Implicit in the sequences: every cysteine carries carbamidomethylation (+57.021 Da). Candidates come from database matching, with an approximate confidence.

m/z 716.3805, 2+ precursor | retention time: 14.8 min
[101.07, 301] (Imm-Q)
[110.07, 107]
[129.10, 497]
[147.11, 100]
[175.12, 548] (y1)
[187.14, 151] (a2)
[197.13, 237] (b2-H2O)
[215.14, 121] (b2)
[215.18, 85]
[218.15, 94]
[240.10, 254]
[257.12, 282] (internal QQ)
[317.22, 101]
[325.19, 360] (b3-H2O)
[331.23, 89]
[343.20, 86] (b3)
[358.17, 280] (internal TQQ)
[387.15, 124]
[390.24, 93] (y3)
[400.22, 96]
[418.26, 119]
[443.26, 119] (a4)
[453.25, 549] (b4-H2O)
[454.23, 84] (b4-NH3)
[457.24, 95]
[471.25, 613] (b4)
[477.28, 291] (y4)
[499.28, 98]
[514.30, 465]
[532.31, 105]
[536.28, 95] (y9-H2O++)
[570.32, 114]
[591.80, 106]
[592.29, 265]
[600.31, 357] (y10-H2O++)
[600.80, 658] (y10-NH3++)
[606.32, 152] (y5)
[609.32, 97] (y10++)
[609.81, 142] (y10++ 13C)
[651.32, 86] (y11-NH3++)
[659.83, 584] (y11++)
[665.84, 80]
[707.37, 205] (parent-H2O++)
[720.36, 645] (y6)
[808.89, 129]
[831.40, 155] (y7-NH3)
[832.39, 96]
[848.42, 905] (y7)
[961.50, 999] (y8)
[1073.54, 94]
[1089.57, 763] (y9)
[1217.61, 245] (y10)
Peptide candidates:
1. LTQQLQNESSKR	99%
Mods: none; Calculated mass: 1430.7478 Da; Precursor error: -0.9 ppm; Cleavages seen: 10 of 11; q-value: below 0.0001; Neutral mass: 1430.746 Da

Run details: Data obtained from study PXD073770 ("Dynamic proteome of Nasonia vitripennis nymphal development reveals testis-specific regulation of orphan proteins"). Sample origin: Nasonia vitripennis. Proteins were digested with trypsin. Acquired on Q Exactive HF.